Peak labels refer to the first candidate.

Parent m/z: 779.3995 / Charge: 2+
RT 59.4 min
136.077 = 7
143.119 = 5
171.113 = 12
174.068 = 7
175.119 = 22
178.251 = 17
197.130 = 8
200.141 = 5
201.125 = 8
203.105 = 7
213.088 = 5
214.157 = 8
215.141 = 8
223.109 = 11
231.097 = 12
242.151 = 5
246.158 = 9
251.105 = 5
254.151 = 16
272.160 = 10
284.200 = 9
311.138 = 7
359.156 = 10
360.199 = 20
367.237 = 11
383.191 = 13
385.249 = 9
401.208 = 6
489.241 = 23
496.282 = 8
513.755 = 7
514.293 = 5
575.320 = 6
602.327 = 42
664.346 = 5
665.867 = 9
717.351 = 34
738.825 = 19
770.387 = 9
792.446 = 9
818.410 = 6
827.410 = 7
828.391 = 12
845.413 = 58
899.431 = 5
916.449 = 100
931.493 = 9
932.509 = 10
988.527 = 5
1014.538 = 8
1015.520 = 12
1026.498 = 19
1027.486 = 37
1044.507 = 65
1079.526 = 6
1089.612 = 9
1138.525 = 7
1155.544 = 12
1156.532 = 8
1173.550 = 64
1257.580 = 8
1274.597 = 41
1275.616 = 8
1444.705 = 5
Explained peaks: 175.119 is y1, 246.158 is y2, 360.199 is y3, 489.241 is y4, 602.327 is y5, 717.351 is y6, 845.413 is y7, 916.449 is y8, 1044.507 is y9, 1173.550 is y10, 1274.597 is y11, 1444.705 is y13, 171.113 is b2, 284.200 is b3, 385.249 is b4, 514.293 is b5, 827.410 is y7-H2O, 828.391 is y7-NH3, 899.431 is y8-NH3, 1026.498 is y9-H2O, 1027.486 is y9-NH3, 513.755 is y9-H2O++, 1155.544 is y10-H2O, 1156.532 is y10-NH3, 1257.580 is y11-NH3, 367.237 is b4-H2O, 496.282 is b5-H2O, 143.119 is a2, 770.387 is precursor-H2O++, 197.130 is int. LT-H2O, 203.105 is int. TE-CO, 213.088 is int. TE-H2O, 215.141 is int. LT, 231.097 is int. TE, 254.151 is int. GLT-H2O, 272.160 is int. GLT, 359.156 is int. TEQ
Hits:
* LGLTEQAQDLENAR | confident
Mods: none
Elemental formula: C64H108N20O25
Theoretical neutral mass: 1556.7794 Da
Backbone bonds with an ion: 13 of 13
Organism: Moorella thermoacetica
Measured neutral mass: 1556.784 Da
Order not shown by the fragments: none

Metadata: This one is from Moorella thermoacetica ATCC 39073. Proteomics of the Moorella thermoacetica-CdS photosynthetic biohybrid system, aiming to clarify electron transport, CO2 fixation and energy production. Sample conditions: strain: ATCC 39073. Proteins were digested with trypsin. Run on Orbitrap Fusion Lumos, fragmented with HCD.